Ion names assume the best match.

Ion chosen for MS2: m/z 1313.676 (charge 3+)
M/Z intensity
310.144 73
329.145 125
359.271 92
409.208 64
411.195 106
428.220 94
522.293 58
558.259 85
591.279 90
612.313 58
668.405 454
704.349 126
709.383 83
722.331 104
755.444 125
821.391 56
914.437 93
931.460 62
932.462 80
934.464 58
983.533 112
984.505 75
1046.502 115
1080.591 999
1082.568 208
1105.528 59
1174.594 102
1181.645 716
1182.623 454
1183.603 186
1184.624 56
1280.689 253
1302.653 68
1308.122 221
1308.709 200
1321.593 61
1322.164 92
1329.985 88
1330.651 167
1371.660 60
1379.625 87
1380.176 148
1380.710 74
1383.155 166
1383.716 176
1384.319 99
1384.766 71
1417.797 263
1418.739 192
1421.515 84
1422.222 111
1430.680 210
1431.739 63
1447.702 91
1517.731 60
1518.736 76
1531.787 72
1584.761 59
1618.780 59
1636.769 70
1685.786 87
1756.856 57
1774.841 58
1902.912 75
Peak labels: 310.144 (PPD internal), 329.145 (b(3)), 359.271 (y(3)), 411.195 (b(4)-NH3), 428.220 (b(4)), 558.259 (b(5)-NH3), 668.405 (y(6)), 709.383 (y(13) 2+), 755.444 (y(7)), 914.437 (b(8)-NH3), 931.460 (b(8)), 983.533 (y(9)), 984.505 (b(18)-H2O 2+), 1046.502 (b(9)), 1080.591 (y(10)), 1174.594 (b(10)), 1181.645 (y(11)), 1182.623 (y(21)-NH3 2+), 1280.689 (y(12)), 1518.736 (b(27)-NH3 2+)
Proposed peptide: QEAVFENLDKPGETQVISYEMLHVTPPMSPPDVLK - 90%
Mods: none; Formula: C176H276N42O56S2; Explained intensity: 48%; Bonds covered: 13 of 34; Precursor neutral mass: 3938.006 Da; Residues the ladder does not order: Q1-A3, F5-L8, P11-L22, P27-M28, P30-D32, V33-K35

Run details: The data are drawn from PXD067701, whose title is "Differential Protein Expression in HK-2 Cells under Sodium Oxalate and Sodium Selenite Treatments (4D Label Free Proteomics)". Sample from Homo sapiens. Sample conditions: strain: HK-2; material: cells. The digesting enzyme was trypsin. Instrument: Q Exactive; fragmentation: HCD.